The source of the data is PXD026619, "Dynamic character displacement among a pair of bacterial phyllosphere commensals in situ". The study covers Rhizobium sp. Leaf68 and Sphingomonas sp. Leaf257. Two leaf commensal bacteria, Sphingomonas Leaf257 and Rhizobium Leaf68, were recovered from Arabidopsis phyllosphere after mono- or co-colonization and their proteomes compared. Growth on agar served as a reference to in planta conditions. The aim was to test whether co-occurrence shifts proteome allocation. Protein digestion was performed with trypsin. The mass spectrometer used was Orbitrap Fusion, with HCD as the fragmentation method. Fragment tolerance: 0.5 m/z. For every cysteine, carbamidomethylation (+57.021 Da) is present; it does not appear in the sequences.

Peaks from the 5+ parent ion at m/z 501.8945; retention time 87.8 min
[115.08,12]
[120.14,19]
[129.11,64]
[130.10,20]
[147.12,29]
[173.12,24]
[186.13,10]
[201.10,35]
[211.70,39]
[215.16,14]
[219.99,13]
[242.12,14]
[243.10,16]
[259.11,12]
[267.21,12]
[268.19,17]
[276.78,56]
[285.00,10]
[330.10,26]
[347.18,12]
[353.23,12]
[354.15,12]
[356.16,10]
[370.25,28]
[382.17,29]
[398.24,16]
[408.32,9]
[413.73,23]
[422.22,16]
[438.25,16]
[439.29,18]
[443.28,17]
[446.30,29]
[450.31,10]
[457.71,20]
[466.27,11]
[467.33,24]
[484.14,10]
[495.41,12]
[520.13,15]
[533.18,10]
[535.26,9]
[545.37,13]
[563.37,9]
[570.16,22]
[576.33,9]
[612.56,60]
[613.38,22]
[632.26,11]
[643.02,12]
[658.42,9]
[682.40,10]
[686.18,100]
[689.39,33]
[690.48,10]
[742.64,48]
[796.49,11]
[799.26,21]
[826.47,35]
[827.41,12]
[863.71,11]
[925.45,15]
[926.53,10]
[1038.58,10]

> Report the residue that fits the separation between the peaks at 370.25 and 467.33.
The gap comes to 97.08. The residue that fits is proline (P), residue mass 97.05.

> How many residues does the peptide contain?
Residues: 23.

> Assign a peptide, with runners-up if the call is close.
1. IKQPLAEELLFGKLVHGGEVTVK (prob. 99%)

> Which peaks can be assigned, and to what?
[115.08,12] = n/a
[120.14,19] = F immonium
[129.11,64] = y1-H2O
[130.10,20] = n/a
[147.12,29] = y1
[173.12,24] = n/a
[186.13,10] = n/a
[201.10,35] = n/a
[211.70,39] = n/a
[215.16,14] = n/a
[219.99,13] = n/a
[242.12,14] = b2
[243.10,16] = n/a
[259.11,12] = n/a
[267.21,12] = n/a
[268.19,17] = n/a
[276.78,56] = n/a
[285.00,10] = n/a
[330.10,26] = n/a
[347.18,12] = y3
[353.23,12] = b3-NH3
[354.15,12] = n/a
[356.16,10] = n/a
[370.25,28] = b3
[382.17,29] = n/a
[398.24,16] = n/a
[408.32,9] = n/a
[413.73,23] = y8²⁺
[422.22,16] = n/a
[438.25,16] = n/a
[439.29,18] = a4
[443.28,17] = n/a
[446.30,29] = y4
[450.31,10] = b4-NH3
[457.71,20] = n/a
[466.27,11] = n/a
[467.33,24] = b4
[484.14,10] = n/a
[495.41,12] = n/a
[520.13,15] = n/a
[533.18,10] = n/a
[535.26,9] = n/a
[545.37,13] = n/a
[563.37,9] = b5-NH3
[570.16,22] = n/a
[576.33,9] = n/a
[612.56,60] = y12²⁺
[613.38,22] = n/a
[632.26,11] = y6
[643.02,12] = n/a
[658.42,9] = n/a
[682.40,10] = n/a
[686.18,100] = y13²⁺
[689.39,33] = y7
[690.48,10] = y7 M+1
[742.64,48] = y14²⁺
[796.49,11] = n/a
[799.26,21] = y15²⁺
[826.47,35] = y8
[827.41,12] = y8 M+1
[863.71,11] = y16²⁺
[925.45,15] = y9
[926.53,10] = y9 M+1
[1038.58,10] = y10